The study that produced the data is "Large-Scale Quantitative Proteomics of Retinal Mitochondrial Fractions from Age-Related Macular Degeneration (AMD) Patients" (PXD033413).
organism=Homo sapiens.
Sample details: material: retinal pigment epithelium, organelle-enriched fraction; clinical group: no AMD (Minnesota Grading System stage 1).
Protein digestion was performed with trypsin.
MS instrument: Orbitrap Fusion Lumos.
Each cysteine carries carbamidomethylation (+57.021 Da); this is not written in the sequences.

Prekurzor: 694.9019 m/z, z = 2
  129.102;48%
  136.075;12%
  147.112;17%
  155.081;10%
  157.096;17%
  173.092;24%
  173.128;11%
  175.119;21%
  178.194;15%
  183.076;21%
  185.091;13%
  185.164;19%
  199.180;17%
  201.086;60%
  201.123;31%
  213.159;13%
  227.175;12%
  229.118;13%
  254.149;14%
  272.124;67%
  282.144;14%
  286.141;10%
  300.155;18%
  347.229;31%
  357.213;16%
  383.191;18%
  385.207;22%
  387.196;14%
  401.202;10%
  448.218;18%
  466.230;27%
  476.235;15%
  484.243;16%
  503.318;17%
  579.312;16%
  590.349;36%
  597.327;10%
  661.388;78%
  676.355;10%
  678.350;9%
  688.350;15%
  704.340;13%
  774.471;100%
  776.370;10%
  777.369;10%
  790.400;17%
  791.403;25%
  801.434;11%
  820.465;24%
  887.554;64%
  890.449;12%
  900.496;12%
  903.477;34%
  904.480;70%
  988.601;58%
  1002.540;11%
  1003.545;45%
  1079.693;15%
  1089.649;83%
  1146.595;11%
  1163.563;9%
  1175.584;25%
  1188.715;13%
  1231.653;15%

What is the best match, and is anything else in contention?
#1 EAVTTLIASGVSIK (99%)

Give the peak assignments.
y1 at 147.112, y3 at 347.229, y5 at 503.318, y6 at 590.349, y7 at 661.388, y8 at 774.471, y9 at 887.554, y10 at 988.601, y11 at 1089.649, y12 at 1188.715, b2 at 201.086, b3 at 300.155, b4 at 401.202, y1-H2O at 129.102, b2-H2O at 183.076, b3-H2O at 282.144, b4-H2O at 383.191, b5-H2O at 484.243, b6-H2O at 597.327, a2 at 173.092, internal-GV at 157.096, internal-VT-CO at 173.128, internal-LI-CO at 199.180, internal-VT at 201.123, internal-LI at 227.175, internal-GVSI at 357.213

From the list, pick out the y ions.
y1, y3, y5, y6, y7, y8, y9, y10, y11 and y12.